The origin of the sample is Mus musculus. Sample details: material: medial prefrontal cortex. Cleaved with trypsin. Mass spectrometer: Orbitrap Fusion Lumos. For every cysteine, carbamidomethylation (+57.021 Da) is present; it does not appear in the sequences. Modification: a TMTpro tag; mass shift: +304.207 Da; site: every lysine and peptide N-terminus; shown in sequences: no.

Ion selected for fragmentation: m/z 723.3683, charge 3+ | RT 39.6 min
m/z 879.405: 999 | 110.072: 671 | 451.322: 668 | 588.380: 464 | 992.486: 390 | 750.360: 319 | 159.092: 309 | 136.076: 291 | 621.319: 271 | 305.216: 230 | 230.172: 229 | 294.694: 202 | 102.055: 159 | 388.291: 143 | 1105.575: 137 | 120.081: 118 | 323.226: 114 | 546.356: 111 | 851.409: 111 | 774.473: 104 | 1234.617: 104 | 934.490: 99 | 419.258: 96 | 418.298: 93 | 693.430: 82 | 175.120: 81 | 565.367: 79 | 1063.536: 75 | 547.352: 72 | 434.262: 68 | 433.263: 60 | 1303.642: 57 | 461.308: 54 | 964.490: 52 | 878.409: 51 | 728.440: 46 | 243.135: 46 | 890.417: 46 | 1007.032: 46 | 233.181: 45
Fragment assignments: y(1) +K 451.32, y(2) +H 588.38, y(2)++ 294.69, y(4) +CW 934.49, y(5) +E 1063.54, b(1) +N 419.26, b(3) +SD 621.32, b(4) +E 750.36, b(5) +E 879.41, b(6) +I 992.49, b(7) +L 1105.58, b(8) +E 1234.62, a(5) 851.41, a(6) 964.49, int EI 243.14, E immonium 102.06, H immonium 110.07, W immonium 159.09, cleaved tag 305.22
Proposed peptides:
1) NSDEEILECWHK (confidence 90%)
Modifications: only the fixed ones
Cleavages seen: 9 of 11
Taxon: Mus musculus
Order not fixed by the main ion series: S2-D3, C9-W10